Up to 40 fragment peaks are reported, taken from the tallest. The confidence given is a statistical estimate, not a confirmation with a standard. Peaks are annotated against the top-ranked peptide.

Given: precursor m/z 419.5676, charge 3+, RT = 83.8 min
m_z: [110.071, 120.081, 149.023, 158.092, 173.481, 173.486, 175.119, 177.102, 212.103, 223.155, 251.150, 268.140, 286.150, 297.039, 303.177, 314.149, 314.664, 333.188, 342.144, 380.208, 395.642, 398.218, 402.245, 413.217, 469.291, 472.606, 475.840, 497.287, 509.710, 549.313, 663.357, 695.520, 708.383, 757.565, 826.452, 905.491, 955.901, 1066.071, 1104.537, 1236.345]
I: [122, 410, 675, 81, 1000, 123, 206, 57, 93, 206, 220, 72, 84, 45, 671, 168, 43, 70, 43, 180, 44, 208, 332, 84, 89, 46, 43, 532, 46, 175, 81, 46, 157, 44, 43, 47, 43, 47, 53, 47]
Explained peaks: y1 +R 175.119; y3 +GA 303.177; y4 +V 402.245; y5 +F 549.313; y6 +N 663.357; b2 +HI 251.150; b3 +F 398.218; b4 +V 497.287; b6 +PN 708.383; y1-NH3 158.092; y3-NH3 286.150; b3-H2O 380.208; a2 223.155; a4 469.291; int PN 212.103; H immonium 110.071; F immonium 120.081
Best hit: HIFVPNFVGAR (prob. 99%)
PTMs: none | Chemical formula: C60H89N17O13 | Protein match: Uncharacterized protein (CHLRE_04g218100v5, A8ISN1) | Position in protein: 62-72 | Residues whose order the peaks leave open: H1-I2, G9-A10

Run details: The sample material stems from Chlamydomonas reinhardtii. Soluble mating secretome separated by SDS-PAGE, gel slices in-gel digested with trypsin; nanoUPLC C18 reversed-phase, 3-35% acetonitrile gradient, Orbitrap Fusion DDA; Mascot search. The sample: material: soluble secretome of mating gametes; extract: SDS-PAGE gel slice, tryptic digest. Proteolytic enzyme: trypsin. Measured on Orbitrap Fusion (HCD).